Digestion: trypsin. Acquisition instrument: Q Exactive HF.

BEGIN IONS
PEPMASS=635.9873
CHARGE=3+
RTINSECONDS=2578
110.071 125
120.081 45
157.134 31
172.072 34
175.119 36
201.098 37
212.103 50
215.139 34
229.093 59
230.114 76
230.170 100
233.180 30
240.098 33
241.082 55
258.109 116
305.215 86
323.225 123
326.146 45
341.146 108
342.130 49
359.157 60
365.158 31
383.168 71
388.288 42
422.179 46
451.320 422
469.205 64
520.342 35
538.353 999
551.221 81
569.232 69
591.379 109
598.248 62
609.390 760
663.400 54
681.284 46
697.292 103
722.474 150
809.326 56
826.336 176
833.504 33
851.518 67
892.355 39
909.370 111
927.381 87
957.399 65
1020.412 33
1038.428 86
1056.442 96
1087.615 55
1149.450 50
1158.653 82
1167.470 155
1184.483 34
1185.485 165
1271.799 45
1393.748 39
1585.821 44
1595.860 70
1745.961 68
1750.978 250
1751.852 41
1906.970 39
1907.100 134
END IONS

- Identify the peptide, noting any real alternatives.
  GGGGPGGEQETQELASK(tmtpro) (prob. 99%)

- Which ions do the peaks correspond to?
  172.072 → b3
201.098 → a4
212.103 → int. GGP
229.093 → b4
230.114 → int. TQ
240.098 → int. EQ-H2O
258.109 → int. EQ
305.215 → cleaved tag
326.146 → b5
341.146 → int. PGGE
359.157 → int. QET
365.158 → b6-H2O
383.168 → b6
422.179 → b7-H2O
451.320 → y1
469.205 → int. PGGEQ
520.342 → y2-H2O
538.353 → y2
551.221 → b8-H2O
569.232 → b8
591.379 → y3-H2O
598.248 → int. PGGEQE
609.390 → y3
697.292 → b9
722.474 → y4
826.336 → b10
833.504 → y5-H2O
851.518 → y5
909.370 → b11-H2O
927.381 → b11
1184.483 → b13

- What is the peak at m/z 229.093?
  At m/z 229.093 the ion is b4, which denotes the first 4 residues (GGGG), charge 1+.

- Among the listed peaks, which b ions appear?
  b3, b4, b5, b6, b8, b9, b10, b11 and b13.